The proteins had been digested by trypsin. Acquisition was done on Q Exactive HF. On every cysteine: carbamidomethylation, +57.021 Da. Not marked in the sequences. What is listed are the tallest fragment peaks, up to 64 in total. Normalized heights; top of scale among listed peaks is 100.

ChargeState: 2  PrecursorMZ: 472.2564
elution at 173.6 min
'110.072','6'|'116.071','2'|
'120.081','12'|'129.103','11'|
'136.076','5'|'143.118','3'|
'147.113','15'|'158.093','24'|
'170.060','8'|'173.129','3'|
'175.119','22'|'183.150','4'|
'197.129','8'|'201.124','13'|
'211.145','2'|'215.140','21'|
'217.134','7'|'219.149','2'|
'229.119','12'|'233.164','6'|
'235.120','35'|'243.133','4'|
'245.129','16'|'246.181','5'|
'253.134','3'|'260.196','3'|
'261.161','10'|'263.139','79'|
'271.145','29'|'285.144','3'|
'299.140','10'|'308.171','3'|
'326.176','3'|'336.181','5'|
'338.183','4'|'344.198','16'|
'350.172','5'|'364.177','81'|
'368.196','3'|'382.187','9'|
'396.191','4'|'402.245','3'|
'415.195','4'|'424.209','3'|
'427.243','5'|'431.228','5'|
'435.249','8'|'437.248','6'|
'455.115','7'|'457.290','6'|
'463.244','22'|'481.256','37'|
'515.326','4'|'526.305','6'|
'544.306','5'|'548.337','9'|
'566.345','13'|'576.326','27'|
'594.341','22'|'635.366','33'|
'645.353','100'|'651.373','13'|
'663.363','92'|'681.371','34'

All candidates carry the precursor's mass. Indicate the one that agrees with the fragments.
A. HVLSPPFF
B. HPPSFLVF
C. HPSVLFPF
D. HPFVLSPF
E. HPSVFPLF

D. b and y ions matched in the spectrum: 1 for A, 1 for B, 3 for C, 7 for D and 1 for E.

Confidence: 0.98
Peak identities: Imm-H (110.072), Imm-F (120.081), internal LS-CO (173.129), internal LS (201.124), b2 (235.120), y2-H2O (245.129), y2 (263.139), internal PFV (344.198), y3 (350.172), b3-H2O (364.177), b3 (382.187), b4 (481.256), a5 (566.345), b5-H2O (576.326), b5 (594.341), b6-H2O (663.363), b6 (681.371)